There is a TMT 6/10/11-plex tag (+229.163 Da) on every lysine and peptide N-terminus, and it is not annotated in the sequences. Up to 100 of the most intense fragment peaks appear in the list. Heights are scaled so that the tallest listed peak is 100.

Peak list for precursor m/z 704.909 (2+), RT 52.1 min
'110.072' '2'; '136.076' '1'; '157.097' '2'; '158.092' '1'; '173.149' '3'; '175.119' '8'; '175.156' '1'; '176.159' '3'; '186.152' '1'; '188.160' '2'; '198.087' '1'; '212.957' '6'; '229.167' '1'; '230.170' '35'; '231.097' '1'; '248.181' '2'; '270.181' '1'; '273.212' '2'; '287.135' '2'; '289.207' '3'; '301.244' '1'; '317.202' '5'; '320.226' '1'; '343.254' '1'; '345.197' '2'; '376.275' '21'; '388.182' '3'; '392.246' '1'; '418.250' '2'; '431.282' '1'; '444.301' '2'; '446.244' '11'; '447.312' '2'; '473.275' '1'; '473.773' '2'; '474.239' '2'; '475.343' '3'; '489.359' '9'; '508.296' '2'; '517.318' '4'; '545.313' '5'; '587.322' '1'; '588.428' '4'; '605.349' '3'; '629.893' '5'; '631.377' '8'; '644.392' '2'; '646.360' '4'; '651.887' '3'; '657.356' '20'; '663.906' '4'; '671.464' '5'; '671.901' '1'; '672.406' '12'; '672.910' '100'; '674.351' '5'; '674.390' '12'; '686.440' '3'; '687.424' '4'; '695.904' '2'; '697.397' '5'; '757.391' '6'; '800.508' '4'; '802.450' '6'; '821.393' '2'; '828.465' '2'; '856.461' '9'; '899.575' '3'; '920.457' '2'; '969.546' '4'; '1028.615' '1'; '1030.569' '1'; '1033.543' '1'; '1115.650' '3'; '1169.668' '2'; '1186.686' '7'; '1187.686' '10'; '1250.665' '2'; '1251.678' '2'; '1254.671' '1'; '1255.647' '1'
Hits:
1. SEVEM(ox)VIK (prob. 0.99)
PTMs: oxidation on M5
Calculated monoisotopic mass: 1407.8049 Da
Share of listed intensity explained: 58%
Protein match: Dystrophin (DMD, A0A9L0RJK9)
Residues: 1659-1666
Protein's organism: Equus caballus
Order not shown by the fragments: none
Peak assignments: 376.275 (y1); 489.359 (y2); 588.428 (y3); 317.202 (b1); 446.244 (b2); 545.313 (b3); 674.351 (b4); 821.393 (b5); 920.457 (b6); 1033.543 (b7); 671.464 (y4-CH4SO); 800.508 (y5-CH4SO); 899.575 (y6-CH4SO); 473.773 (y6-NH3^2+); 1028.615 (y7-CH4SO); 757.391 (b5-CH4SO); 856.461 (b6-CH4SO); 969.546 (b7-CH4SO); 289.207 (a1); 418.250 (a2); 517.318 (a3); 646.360 (a4); 672.910 (p-CH4SO^2+); 695.904 (p-H2O^2+); 230.170 (cleaved tag)

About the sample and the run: Sample from Equus caballus. Conditions of this sample: strain: Warmblood; material: gluteus medius muscle; mixed groups: myofibrillar myopathy and control horses in one TMT10 set; extract: RIPA buffer protein extract, tryptic peptides. Enzyme: trypsin. Analysis was carried out on Q Exactive HF.